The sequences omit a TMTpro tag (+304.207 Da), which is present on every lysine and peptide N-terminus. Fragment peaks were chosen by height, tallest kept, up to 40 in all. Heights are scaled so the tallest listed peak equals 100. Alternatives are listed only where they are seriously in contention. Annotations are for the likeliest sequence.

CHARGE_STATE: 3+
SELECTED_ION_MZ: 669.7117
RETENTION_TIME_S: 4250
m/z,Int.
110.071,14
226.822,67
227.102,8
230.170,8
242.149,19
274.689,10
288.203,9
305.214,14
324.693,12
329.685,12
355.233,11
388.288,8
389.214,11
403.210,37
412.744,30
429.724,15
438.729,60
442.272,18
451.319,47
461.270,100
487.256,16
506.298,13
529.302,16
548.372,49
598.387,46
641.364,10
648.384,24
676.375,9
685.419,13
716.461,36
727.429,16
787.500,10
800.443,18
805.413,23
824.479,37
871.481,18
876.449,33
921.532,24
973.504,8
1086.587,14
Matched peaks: 110.071 (imm. H), 227.102 (int PE), 305.214 (whole tag), 329.685 (b3-H2O 2+), 403.210 (b4 2+), 412.744 (y4 2+), 429.724 (b5-H2O 2+), 438.729 (b5 2+), 442.272 (b1), 451.319 (y1), 461.270 (y5 2+), 487.256 (b6 2+), 529.302 (b2), 598.387 (y2), 676.375 (b3), 727.429 (y3), 805.413 (b4), 824.479 (y4), 876.449 (b5), 921.532 (y5), 973.504 (b6), 1086.587 (b7)
Call: HSFEAPLPPEFK, secure, 99%
Precursor error: +0.5 ppm
Matched intensity: 63%
Backbone bonds with an ion: 11 of 11
Neutral mass: 2006.113 Da

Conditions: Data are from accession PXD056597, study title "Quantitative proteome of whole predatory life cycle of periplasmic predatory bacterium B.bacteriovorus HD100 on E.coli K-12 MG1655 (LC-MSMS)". This sample is of Bdellovibrio bacteriovorus HD100 origin. Conditions of this sample: strain: HD100 and K-12 MG1655; material: cell pellet; genotype: wild type; medium: Ca/HEPES buffer. Proteins were subjected to digestion with trypsin. The data come from Orbitrap Fusion Lumos.